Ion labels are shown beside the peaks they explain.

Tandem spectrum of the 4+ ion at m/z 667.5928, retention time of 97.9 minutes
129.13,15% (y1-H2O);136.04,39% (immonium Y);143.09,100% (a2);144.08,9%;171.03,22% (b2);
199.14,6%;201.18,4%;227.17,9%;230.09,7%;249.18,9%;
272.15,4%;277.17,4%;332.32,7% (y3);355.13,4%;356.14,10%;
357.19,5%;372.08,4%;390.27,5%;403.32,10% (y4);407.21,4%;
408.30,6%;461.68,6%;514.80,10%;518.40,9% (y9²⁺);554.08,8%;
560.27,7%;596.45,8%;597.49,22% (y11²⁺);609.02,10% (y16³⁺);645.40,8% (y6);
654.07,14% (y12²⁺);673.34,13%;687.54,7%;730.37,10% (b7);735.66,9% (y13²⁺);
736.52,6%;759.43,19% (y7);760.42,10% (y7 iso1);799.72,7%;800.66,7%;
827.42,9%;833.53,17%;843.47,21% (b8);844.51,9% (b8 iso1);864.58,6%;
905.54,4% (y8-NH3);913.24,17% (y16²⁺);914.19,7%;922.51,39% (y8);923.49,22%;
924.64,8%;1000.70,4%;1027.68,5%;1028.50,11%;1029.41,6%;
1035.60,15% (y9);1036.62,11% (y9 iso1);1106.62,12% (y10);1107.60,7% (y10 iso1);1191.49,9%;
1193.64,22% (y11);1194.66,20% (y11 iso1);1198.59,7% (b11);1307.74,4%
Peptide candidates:
1. GINDSKDLPEEYLSAIYNEIAGKK [99%]
Modified residues: none
Monoisotopic mass: 2666.3439 Da
Mass error: -0.7 ppm
Matched intensity: 64%
Bond coverage: 13 of 23
Taxon: Homo sapiens
Neutral mass: 2666.342 Da
Residues whose order the peaks leave open: G1-I2, N3-D7, P9-E11, E19-I20, G22-K24

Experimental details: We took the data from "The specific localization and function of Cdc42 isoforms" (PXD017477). Origin (species): Homo sapiens. Conditions of this sample: strain: HEK; material: cell lysate; extract: GFP-Trap immunoprecipitation, on-bead trypsin/LysC digest; time: 2 days after transfection. The peptides come from proteins digested with trypsin. Acquisition details: instrument Orbitrap Fusion, fragmentation HCD. Fragment tolerance: 0.5 m/z.